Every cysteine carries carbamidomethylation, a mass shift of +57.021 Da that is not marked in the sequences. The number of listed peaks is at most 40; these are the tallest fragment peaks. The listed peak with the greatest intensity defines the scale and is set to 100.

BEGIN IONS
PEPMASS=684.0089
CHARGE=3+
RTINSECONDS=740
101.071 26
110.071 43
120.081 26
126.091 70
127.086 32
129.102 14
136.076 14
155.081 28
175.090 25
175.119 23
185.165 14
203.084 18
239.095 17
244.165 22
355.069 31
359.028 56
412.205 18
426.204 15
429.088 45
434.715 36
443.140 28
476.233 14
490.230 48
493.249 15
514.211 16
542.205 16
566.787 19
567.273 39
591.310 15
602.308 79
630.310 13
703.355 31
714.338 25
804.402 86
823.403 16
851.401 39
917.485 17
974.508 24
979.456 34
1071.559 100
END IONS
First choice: AMFHGK[Acetyl]HQPGITTPMQAR, 99%
Chemical formula: C89H140N28O24S2 | Precursor mass error: +0.6 ppm | Intensity explained: 70% | Bonds covered: 10 of 17 | Source protein: Deferrochelatase (SCO3963, Q9ZBW9) | Protein positions: 80-97 | Protein's organism: Streptomyces coelicolor | Observed mass: 2049.005 Da | Stretches of unproven order: A1-M2, F3-K6, P14-A17
Peak identities:
| m/z | ion |
|---|---|
| 101.071 | Imm-Q |
| 110.071 | Imm-H |
| 120.081 | Imm-F |
| 126.091 | Imm-K(ac)-NH3 |
| 127.086 | int. PG-CO |
| 155.081 | int. PG |
| 175.090 | a2 |
| 175.119 | y1 |
| 203.084 | b2 |
| 426.204 | b7++ |
| 490.230 | b8++ |
| 493.249 | int. GK[Acetyl]HQ |
| 567.273 | b10++ |
| 591.310 | y11-H2O++ |
| 602.308 | y5 |
| 703.355 | y6 |
| 714.338 | b6 |
| 804.402 | y7 |
| 823.403 | a7 |
| 851.401 | b7 |
| 917.485 | y8 |
| 974.508 | y9 |
| 979.456 | b8 |
| 1071.559 | y10 |

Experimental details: The sample is from Streptomyces coelicolor. Sample details: strain: M145; material: mycelium cells; medium: TSB with 50 mM glucose; time: log phase, 2 days. Digestion was done with trypsin. Mass spectrometer Q Exactive HF-X, fragmentation HCD.